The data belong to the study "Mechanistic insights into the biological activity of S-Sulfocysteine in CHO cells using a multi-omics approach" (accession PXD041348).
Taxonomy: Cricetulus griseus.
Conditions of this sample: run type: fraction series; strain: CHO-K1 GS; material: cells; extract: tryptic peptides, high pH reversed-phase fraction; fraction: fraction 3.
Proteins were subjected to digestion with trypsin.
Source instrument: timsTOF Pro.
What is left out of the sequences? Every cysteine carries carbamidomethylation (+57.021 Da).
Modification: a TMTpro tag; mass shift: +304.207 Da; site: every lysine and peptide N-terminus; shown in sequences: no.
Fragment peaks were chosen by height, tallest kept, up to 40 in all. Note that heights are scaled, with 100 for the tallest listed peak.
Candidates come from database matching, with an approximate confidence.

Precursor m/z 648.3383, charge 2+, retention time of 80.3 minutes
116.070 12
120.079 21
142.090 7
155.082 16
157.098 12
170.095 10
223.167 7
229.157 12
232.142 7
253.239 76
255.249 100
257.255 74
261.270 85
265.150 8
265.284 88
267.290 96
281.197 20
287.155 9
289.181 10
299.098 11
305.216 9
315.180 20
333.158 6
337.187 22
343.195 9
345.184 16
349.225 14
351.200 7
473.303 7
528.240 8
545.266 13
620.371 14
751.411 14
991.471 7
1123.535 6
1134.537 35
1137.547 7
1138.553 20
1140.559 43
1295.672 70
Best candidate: PAFMPSEGR, favoured, 70%; none of these, outside chance, 30%
Ion assignments: imm(F) at 120.079, y2 at 232.142, tag ion at 305.216, b2 at 473.303, y5-NH3 at 528.240, y5 at 545.266, b3 at 620.371, b4 at 751.411, p at 1295.672